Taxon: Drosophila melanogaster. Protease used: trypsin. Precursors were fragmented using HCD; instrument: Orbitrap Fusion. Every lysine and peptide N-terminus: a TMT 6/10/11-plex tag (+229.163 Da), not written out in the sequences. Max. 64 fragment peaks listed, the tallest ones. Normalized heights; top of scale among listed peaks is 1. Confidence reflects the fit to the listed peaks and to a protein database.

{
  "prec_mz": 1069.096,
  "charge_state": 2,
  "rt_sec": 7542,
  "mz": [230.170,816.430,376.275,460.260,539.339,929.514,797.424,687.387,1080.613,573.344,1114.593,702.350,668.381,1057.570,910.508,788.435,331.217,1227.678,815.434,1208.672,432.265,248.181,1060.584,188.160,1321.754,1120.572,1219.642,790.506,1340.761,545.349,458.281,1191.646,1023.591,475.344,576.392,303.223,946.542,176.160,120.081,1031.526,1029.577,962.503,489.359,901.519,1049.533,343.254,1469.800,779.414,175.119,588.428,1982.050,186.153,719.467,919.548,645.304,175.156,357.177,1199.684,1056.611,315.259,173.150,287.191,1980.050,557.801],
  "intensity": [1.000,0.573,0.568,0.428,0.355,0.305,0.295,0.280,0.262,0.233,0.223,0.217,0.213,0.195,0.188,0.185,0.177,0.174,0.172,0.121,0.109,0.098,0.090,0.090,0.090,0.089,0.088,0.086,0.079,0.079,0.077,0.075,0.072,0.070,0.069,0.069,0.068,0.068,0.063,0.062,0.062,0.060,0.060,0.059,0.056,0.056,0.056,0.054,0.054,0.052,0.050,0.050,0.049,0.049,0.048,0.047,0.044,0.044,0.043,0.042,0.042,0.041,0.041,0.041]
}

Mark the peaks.
230.170 whole tag, 816.430 b5, 376.275 y1, 460.260 b2, 539.339 y2, 929.514 b6, 797.424 y4, 687.387 b4, 1080.613 y7, 573.344 b3, 1114.593 b8, 668.381 y3, 1057.570 b7, 910.508 y5, 788.435 a5, 331.217 b1, 1227.678 b9, 1208.672 y8, 432.265 a2, 1060.584 precursor-NH3++, 1321.754 y9, 1340.761 b10, 545.349 a3, 1191.646 y8-NH3, 1023.591 y6, 303.223 a1, 1029.577 a7, 901.519 a6, 1469.800 b11, 779.414 y4-H2O, 357.177 int. ELN, 1199.684 a9

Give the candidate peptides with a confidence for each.
TELNELQGLIEEYK (confidence 99%)

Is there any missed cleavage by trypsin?
The peptide contains none.